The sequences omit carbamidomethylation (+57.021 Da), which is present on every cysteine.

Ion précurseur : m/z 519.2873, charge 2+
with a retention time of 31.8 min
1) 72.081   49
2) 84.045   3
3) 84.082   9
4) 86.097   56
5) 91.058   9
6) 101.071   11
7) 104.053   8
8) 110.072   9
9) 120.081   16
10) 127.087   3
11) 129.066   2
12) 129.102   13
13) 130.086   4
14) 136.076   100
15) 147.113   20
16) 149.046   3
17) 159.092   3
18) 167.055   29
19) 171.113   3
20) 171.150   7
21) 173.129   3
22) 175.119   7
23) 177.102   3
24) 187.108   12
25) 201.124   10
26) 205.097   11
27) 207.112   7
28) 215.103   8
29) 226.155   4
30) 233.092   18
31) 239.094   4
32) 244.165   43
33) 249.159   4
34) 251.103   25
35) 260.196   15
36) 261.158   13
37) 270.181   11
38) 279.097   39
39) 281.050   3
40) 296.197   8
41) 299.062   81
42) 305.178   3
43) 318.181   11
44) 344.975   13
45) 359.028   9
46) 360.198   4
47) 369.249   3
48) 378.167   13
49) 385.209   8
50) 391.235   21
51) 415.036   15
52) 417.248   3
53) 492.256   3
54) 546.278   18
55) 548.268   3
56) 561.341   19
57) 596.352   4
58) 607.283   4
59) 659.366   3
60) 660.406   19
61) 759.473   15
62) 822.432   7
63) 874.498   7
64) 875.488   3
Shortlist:
  YDVVAVFPK, probability 99%
Mods: none; Share of listed intensity explained: 53%; Backbone bonds with an ion: 8 of 8; Protein's organism: Homo sapiens; Neutral mass: 1036.560 Da; Order not shown by the fragments: none
Annotation: 147.113 y1 | 244.165 y2 | 391.235 y3 | 561.341 y5 | 660.406 y6 | 759.473 y7 | 874.498 y8 | 279.097 b2 | 378.167 b3 | 548.268 b5 | 129.102 y1-H2O | 130.086 y1-NH3 | 226.155 y2-H2O | 251.103 a2 | 171.113 internal-VA | 187.108 internal-DV-CO | 215.103 internal-DV | 270.181 internal-VVA | 318.181 internal-AVF | 369.249 internal-VVAV | 385.209 internal-DVVA | 417.248 internal-VAVF | 72.081 imm. V | 84.082 imm. K-NH3 | 120.081 imm. F | 136.076 imm. Y

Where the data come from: The sample material stems from Homo sapiens. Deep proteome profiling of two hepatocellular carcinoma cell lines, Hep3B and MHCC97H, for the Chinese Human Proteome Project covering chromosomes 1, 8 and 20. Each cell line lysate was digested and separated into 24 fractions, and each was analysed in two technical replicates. The sample: run type: fraction series; strain: Hep3B; material: cells; health: hepatocellular carcinoma; method: Q Exactive, data-dependent LC-MS/MS; fraction: fraction 7. MS2 fragmentation method: HCD.